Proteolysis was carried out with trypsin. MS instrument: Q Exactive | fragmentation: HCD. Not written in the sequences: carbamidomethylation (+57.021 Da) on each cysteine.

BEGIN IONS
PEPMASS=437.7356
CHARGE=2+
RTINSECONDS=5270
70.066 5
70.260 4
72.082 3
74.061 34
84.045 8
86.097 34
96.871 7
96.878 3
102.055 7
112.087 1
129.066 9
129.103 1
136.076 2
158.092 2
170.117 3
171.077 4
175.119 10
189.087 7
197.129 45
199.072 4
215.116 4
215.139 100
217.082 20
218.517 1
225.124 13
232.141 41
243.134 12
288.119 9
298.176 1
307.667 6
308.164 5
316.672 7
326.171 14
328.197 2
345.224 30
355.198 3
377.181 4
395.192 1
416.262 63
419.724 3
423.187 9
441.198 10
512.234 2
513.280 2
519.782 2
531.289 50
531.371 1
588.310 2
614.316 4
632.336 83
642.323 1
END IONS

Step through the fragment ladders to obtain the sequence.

Precursor record: m/z 437.7356 | charge 2+ | neutral mass 873.457 Da.

From the C-terminus, the y series, with water plus one proton (19.018) as its origin:
y1 175.119: +156.101 = R
y2 232.141: +57.022 = G
y3 345.224: +113.083 = L/I
y4 416.262: +71.038 = A
y5 531.289: +115.027 = D
y6 632.336: +101.047 = T
From the last y ion up to MH+: 242.13 = perhaps E + L/I, or K + N (order unknown)

Combined: [242.13 Da]TDALGR. These steps give only the mass of each gap. Any L could be I.

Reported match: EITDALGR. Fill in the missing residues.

EI accounts for the 242.13 gap (calc. 242.127).
The peptide's calculated mass is 873.456 Da.

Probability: 0.99
Annotated peaks: imm. T (74.061), imm. E-H2O (84.045), imm. L/I (86.097), a1 (102.055), imm. R-NH3 (112.087), y1-NH3 (158.092), y1 (175.119), TD-CO internal (189.087), TD-H2O internal (199.072), y2-NH3 (215.116), a2 (215.139), TD internal (217.082), b2-H2O (225.124), y2 (232.141), b2 (243.134), TDA internal (288.119), y6-H2O++ (307.667), y6++ (316.672), b3-H2O (326.171), y3-NH3 (328.197), y3 (345.224), y4 (416.262), b4-H2O (441.198), b5-H2O (512.234), y5-H2O (513.280), y5 (531.289), y6 (632.336)